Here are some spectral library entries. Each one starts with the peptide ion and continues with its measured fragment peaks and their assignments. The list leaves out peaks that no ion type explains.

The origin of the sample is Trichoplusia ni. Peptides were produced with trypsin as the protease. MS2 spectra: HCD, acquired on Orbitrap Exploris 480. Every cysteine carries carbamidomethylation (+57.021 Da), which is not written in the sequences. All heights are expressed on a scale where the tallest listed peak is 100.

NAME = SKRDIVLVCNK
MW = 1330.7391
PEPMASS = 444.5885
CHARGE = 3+
  129.102:47 "y1-H2O"
  130.086:10 "y1-NH3"
  133.043:23 "immonium C(cam)"
  147.113:8 "y1"
  185.165:31 "internal IV-CO"
  213.160:15 "internal IV"
  244.134:41 "b4^2"
  260.107:14 "internal VC"
  260.631:10 "y4^2"
  261.155:57 "y2"
  275.079:12 "internal CN"
  300.676:30 "b5^2"
  317.173:6 "y5^2"
  350.211:14 "b6^2"
  373.190:11 "internal LVC"
  403.177:9 "y3-H2O"
  404.159:26 "y3-NH3"
  421.186:92 "y3"
  456.288:6 "b8^2"
  469.251:9 "b4-H2O"
  487.262:76 "b4"
  520.255:95 "y4"
  572.350:39 "a5"
  600.346:63 "b5"
  633.339:100 "y5"
  671.420:21 "a6"
  699.415:52 "b6"
  732.407:16 "y6"
  784.506:6 "a7"
  812.500:16 "b7"
END
Reliability: 0.99

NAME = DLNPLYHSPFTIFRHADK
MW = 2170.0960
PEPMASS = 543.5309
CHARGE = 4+
  120.081:4 "immonium F"
  129.102:7 "y1-H2O"
  130.086:8 "y1-NH3"
  136.076:6 "immonium Y"
  147.113:7 "y1"
  183.149:15 "internal PL-CO"
  184.108:4 "internal NP-CO"
  197.103:2 "internal HS-CO"
  201.123:100 "a2"
  211.144:10 "internal PL"
  212.102:5 "internal NP"
  215.139:3 "internal TI"
  217.134:2 "internal PF-CO"
  225.098:12 "internal HS"
  228.134:2 "internal LN"
  229.118:18 "b2"
  245.129:2 "internal PF"
  262.140:4 "y2"
  273.135:3 "internal YH-CO"
  301.129:13 "internal YH"
  325.187:6 "internal LNP"
  333.177:2 "y3"
  343.161:2 "b3"
  374.207:3 "internal PLY"
  388.161:6 "internal YHS"
  414.213:3 "internal LYH"
  433.209:2 "internal SPFT"
  443.748:2 "y7^2"
  470.236:3 "y4"
  485.921:3 "y12^3"
  486.257:4 "y12^3 isotope"
  488.251:2 "internal NPLY"
  501.244:2 "internal LYHS"
  577.974:2 "y14^3"
  598.302:3 "internal PLYHS"
  607.330:2 "y10-H2O^2"
  610.323:10 "y15^3"
  616.334:10 "y10^2"
  626.339:3 "y5"
  648.335:3 "y16^3"
  659.849:14 "y11^2"
  719.370:7 "y12-H2O^2"
  728.377:11 "y12^2"
  773.405:8 "y6"
  800.903:2 "y13-H2O^2"
  809.910:12 "y13^2"
  842.430:4 "b14-H2O^2"
  866.455:3 "y14^2"
  866.951:5 "y14^2 isotope"
  886.489:6 "y7"
  987.529:7 "y8"
  1134.604:2 "y9"
  1231.658:15 "y10"
  1318.689:10 "y11"
END
Reliability: 0.99

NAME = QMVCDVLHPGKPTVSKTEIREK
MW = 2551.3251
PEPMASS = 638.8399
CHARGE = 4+
  129.102:28 "y1-H2O"
  133.043:14 "immonium C(cam)"
  186.124:6 "internal GK"
  216.134:6 "internal SK"
  232.111:15 "a2"
  235.120:4 "internal HP"
  242.096:7 "b2-H2O"
  243.080:10 "b2-NH3"
  251.150:5 "internal LH"
  260.106:14 "b2"
  276.064:11 "internal CD"
  283.177:14 "internal PGK"
  342.148:6 "b3-NH3"
  350.219:5 "internal VLH"
  359.175:3 "b3"
  375.133:22 "internal VCD"
  388.220:5 "y6^2"
  432.257:3 "y3"
  452.266:6 "y7^2"
  465.245:5 "internal DVLH"
  483.220:6 "b8-H2O^2"
  488.218:7 "internal CDVL"
  523.971:11 "y14^3"
  545.341:12 "y4"
  549.297:3 "y19^4"
  549.548:4 "y19^4 isotope"
  569.656:8 "y15^3"
  580.343:6 "internal PGKPTV"
  616.220:12 "b5-H2O"
  617.209:4 "b5-NH3"
  624.311:3 "b11-H2O^2"
  634.336:26 "precursor-H2O^4"
  634.585:31 "precursor-NH3^4"
  644.367:29 "y11^2"
  674.382:10 "y5"
  678.715:11 "y18^3"
  679.051:17 "y18^3 isotope"
  715.292:13 "b6-H2O"
  732.060:47 "y19^3"
  736.924:9 "y13^2"
  765.082:15 "y20^3"
  773.386:3 "b14-NH3^2"
  775.431:40 "y6"
  785.452:100 "y14^2"
  828.375:21 "b7-H2O"
  844.975:9 "y15-H2O^2"
  853.978:13 "y15^2"
  903.521:10 "y7"
  910.523:6 "y16^2"
  965.434:6 "b8-H2O"
  990.557:27 "y8"
  1017.570:4 "y18^2"
  1089.628:5 "y9"
  1287.726:15 "y11"
  1569.902:5 "y14"
END
Reliability: 0.99

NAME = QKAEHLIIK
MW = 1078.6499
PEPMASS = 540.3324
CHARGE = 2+
  129.102:100 "y1-H2O"
  130.086:41 "y1-NH3"
  147.113:69 "y1"
  239.150:29 "b2-H2O"
  240.134:23 "b2-NH3"
  251.150:4 "internal HL"
  257.160:14 "b2"
  260.197:30 "y2"
  311.172:6 "b3-NH3"
  338.145:5 "internal AEH"
  345.190:25 "b6-H2O^2"
  345.686:7 "b6-NH3^2"
  373.281:10 "y3"
  380.194:6 "internal EHL"
  401.732:30 "b7-H2O^2"
  440.214:6 "b4-NH3"
  451.231:12 "internal AEHL"
  458.274:9 "b8-H2O^2"
  476.303:7 "y8^2"
  486.365:8 "y4"
  531.326:58 "precursor-H2O^2"
  531.821:74 "precursor-NH3^2"
  577.274:11 "b5-NH3"
  623.427:13 "y5"
  689.371:13 "b6-H2O"
  690.357:35 "b6-NH3"
  752.466:10 "y6"
  802.458:17 "b7-H2O"
  803.443:30 "b7-NH3"
  823.504:31 "y7"
  915.540:6 "b8-H2O"
  916.530:14 "b8-NH3"
  951.602:5 "y8"
END
Reliability: 0.99